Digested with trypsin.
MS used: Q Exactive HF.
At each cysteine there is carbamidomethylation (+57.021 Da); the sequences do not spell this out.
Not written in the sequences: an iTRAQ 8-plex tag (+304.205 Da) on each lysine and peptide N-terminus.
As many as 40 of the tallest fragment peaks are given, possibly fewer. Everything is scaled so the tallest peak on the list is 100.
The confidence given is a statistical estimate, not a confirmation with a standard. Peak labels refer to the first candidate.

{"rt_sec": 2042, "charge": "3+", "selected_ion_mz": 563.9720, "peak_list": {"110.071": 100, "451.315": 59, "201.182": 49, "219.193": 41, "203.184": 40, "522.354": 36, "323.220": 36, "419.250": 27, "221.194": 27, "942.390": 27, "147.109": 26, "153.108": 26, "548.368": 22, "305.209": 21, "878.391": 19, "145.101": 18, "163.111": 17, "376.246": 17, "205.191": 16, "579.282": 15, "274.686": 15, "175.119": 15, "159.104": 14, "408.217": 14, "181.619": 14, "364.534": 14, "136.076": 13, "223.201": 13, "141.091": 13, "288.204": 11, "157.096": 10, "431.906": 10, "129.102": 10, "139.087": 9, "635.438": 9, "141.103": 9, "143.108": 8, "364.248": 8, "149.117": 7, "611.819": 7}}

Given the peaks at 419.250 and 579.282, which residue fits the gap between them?
The gap equals 160.032 and corresponds to cysteine (C) with carbamidomethylation, which has a residue mass of 160.031.

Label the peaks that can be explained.
451.315 y1 +K
522.354 y2 +A
635.438 y3 +L
419.250 b1 +N
579.282 b2 +C
942.390 b5 +M(ox)TD
878.391 b5-CH4SO
305.209 cleaved tag

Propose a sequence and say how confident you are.
NCM(ox)TDLLAK
Assignment confidence: near certain
Not ruled out: none